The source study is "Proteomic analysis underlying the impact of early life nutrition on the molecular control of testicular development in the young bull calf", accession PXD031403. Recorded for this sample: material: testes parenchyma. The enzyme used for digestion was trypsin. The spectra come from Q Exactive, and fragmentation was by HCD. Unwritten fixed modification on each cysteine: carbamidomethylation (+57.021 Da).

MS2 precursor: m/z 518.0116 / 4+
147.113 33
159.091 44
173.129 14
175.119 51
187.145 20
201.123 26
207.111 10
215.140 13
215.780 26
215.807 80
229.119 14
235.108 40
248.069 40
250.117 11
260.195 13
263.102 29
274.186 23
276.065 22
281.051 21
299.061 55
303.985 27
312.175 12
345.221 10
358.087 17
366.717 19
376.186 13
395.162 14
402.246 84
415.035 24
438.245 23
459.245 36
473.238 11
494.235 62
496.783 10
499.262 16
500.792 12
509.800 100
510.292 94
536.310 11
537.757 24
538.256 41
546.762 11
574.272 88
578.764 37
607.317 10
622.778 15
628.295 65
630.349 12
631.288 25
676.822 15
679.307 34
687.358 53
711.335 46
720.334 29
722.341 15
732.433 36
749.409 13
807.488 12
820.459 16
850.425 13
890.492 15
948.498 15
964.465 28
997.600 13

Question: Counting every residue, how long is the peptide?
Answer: Peptide length = 18 residues.

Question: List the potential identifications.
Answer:
1. DFIWGHREDVPSLDGAVR, 0.99

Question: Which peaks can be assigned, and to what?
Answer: 402.246 = y4, 628.295 = b10^2, 175.119 = y1, 711.335 = b12-18^2, 159.091 = immonium W, 235.108 = a2, 578.764 = b9^2, 263.102 = b2, 720.334 = b12^2, 274.186 = y2, 499.262 = y5-18, 676.822 = b11^2, 376.186 = b3, 630.349 = y6, 345.221 = y3

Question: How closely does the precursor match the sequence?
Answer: Calculated m/z 518.0104 implies an error of +2.2 ppm.